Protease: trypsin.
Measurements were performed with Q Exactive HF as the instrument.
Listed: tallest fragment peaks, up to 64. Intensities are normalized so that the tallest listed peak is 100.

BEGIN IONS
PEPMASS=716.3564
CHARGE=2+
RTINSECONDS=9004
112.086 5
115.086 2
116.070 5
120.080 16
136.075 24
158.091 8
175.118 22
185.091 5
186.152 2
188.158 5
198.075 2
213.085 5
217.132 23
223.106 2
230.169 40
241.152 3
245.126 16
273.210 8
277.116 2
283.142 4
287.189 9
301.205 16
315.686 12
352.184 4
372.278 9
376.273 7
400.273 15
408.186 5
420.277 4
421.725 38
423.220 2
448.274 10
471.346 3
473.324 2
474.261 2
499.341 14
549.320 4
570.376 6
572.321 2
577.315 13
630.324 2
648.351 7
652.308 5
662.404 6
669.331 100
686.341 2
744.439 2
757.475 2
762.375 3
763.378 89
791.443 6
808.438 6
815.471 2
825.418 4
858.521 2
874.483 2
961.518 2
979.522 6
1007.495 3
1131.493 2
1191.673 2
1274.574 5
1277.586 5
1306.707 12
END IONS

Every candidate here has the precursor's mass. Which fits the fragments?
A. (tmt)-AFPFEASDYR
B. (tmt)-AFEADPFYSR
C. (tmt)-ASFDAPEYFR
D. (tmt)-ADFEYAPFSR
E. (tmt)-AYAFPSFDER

(tmt)-AFEADPFYSR, labeled B. For the b and y ions, the match counts are 5 for A, 8 for B, 3 for C, 4 for D and 3 for E.

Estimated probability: 0.99
Identified fragments: 669.33 y5, 763.38 b5, 230.17 cleaved tag, 136.08 imm. Y, 175.12 y1, 120.08 imm. F, 245.13 y2-NH3, 301.21 b1, 577.32 b3, 448.27 b2, 158.09 y1-NH3, 273.21 a1, 648.35 b4, 112.09 imm. R-NH3, 213.09 int. DP, 408.19 y3-NH3, 652.31 y5-NH3, 185.09 int. DP-CO, 420.28 a2, 549.32 a3, 1007.50 b7, 277.12 int. FE